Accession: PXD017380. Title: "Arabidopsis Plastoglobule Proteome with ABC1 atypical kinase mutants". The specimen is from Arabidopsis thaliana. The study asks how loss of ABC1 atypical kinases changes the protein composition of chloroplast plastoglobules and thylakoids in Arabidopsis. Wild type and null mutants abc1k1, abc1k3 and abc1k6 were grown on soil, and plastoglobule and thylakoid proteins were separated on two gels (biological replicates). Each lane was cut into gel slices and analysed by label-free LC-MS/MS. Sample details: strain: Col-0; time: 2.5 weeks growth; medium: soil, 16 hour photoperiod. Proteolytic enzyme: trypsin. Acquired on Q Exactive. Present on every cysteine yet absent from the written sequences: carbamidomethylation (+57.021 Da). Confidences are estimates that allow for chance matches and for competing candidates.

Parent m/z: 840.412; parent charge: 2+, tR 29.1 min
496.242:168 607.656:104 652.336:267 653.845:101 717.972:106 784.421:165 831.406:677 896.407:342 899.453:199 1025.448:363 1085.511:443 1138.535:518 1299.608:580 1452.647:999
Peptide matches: {"KVGEQLEDEGVDSFK": "99%"}
Modifications: none
Elemental formula: C72H114N18O28
Theoretical neutral mass: 1678.8050 Da
Bond coverage: 9 of 14
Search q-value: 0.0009
Precursor neutral mass: 1678.809 Da
Cleavage: one end was not made by the enzyme
Ion assignments:
ion	m/z
y13	1452.647
p-18^2	831.406
b12	1299.608
y10	1138.535
b10	1085.511
y9	1025.448
y8	896.407
y6	652.336
b8	899.453
y4	496.242
b7	784.421